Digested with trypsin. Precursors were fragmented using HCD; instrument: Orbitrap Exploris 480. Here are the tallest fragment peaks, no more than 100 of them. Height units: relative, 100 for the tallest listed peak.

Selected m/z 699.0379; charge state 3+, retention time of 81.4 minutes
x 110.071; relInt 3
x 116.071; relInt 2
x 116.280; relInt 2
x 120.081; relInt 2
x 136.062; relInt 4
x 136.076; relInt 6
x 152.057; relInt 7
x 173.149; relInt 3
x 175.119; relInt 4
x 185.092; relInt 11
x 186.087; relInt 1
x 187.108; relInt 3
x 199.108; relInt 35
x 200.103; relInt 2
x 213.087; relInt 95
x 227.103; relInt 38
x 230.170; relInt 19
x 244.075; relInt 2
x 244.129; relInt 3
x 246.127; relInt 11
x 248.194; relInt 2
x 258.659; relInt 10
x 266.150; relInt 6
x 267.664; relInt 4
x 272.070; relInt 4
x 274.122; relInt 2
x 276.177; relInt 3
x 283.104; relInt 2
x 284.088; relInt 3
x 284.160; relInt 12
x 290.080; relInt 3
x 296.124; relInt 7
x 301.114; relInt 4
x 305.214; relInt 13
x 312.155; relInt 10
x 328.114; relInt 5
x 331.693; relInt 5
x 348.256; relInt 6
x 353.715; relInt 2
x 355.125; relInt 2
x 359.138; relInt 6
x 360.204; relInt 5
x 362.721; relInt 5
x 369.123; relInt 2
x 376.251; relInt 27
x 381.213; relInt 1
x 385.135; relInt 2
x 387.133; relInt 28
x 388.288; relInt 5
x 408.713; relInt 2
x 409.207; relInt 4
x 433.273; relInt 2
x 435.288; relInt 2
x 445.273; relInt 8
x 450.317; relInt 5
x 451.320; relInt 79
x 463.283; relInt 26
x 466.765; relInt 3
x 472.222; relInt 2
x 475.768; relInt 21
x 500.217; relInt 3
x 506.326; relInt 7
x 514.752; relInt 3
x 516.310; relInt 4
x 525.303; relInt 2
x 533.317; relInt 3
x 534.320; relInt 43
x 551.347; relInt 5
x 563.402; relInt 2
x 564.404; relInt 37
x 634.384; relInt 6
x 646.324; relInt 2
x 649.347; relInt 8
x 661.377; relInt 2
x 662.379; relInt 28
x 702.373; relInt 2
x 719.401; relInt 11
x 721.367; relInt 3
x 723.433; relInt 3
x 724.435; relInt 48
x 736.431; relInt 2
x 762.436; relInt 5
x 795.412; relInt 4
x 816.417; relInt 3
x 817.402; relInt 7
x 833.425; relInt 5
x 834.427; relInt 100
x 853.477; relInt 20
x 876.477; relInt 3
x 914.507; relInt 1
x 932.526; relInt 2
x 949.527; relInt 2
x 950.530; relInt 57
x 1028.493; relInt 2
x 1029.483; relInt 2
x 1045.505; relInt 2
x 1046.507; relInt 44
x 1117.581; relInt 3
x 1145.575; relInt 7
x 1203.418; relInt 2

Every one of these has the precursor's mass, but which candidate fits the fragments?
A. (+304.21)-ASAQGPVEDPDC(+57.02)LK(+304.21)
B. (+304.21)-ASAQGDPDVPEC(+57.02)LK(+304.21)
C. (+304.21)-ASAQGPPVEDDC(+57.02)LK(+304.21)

B
Matched b and y ions per candidate: 9 for A, 16 for B and 9 for C.

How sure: 99%
Peak identities: internal-DP-CO at 185.092, internal-QG at 186.087, internal-PE-CO at 199.108, internal-AQ at 200.103, internal-DP at 213.087, internal-PE at 227.103, internal-C(+57.02)L-CO at 246.127, internal-EC(+57.02)-H2O at 272.070, internal-C(+57.02)L at 274.122, internal-EC(+57.02) at 290.080, internal-QGD at 301.114, cleaved tag at 305.214, internal-PDV at 312.155, internal-DPD at 328.114, a1 at 348.256, y3^2+ at 362.721, internal-PEC(+57.02)-H2O at 369.123, b1 at 376.251, internal-GDPD at 385.135, internal-PEC(+57.02) at 387.133, internal-PDVP at 409.207, a2 at 435.288, b2-H2O at 445.273, y1 at 451.320, b2 at 463.283, y5-H2O^2+ at 466.765, y5^2+ at 475.768, internal-PEC(+57.02)L at 500.217, a3 at 506.326, b3-H2O at 516.310, y6^2+ at 525.303, b3 at 534.320, y2 at 564.404, a4 at 634.384, b4 at 662.379, b5-NH3 at 702.373, b5 at 719.401, y3 at 724.435, b6-H2O at 816.417, b6-NH3 at 817.402, b6 at 834.427, y4 at 853.477, y5-H2O at 932.526, y5 at 950.530, b8-H2O at 1028.493, b8-NH3 at 1029.483, b8 at 1046.507, a9 at 1117.581, b9 at 1145.575